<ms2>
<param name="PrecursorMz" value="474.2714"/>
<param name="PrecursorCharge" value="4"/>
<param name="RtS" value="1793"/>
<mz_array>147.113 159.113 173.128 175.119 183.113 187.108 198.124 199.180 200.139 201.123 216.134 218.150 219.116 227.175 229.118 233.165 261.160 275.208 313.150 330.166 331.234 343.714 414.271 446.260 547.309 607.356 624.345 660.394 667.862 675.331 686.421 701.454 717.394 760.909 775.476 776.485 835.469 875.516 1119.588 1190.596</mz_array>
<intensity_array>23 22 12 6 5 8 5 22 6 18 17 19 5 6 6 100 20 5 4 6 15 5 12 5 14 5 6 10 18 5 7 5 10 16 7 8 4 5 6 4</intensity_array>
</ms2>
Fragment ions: 147.113 -> y1, 218.150 -> y2, 331.234 -> y3, 446.260 -> y4, 547.309 -> y5, 660.394 -> y6, 875.516 -> y8, 1119.588 -> y10, 624.345 -> y11++, 667.862 -> y12++, 717.394 -> y13++, 760.909 -> y14++, 261.160 -> b2, 775.476 -> b7, 200.139 -> y2-H2O, 201.123 -> y2-NH3, 233.165 -> a2, 159.113 -> int(SV-CO), 187.108 -> int(SV), 198.124 -> int(SK-H2O), 199.180 -> int(IL-CO), 216.134 -> int(SK), 227.175 -> int(IL), 229.118 -> int(DI), 330.166 -> int(LTD)
Putative IDs:
* FILSVSKDESKLTDIAK (0.99)
PTMs: none
Monoisotopic mass: 1893.0459 Da
Mass error: +5.6 ppm
Matched intensity: 81%
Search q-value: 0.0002
Measured neutral mass: 1893.056 Da

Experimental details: The sample was sourced from Roseburia intestinalis L1-82. Recorded for this sample: strain: L1-82; genome: PRJNA30005; medium: YCFA with 0.5% acetylated galactoglucomannan; time: mid-exponential phase. Digestion of the proteins employed trypsin. The spectra come from Q Exactive, and fragmentation was by HCD.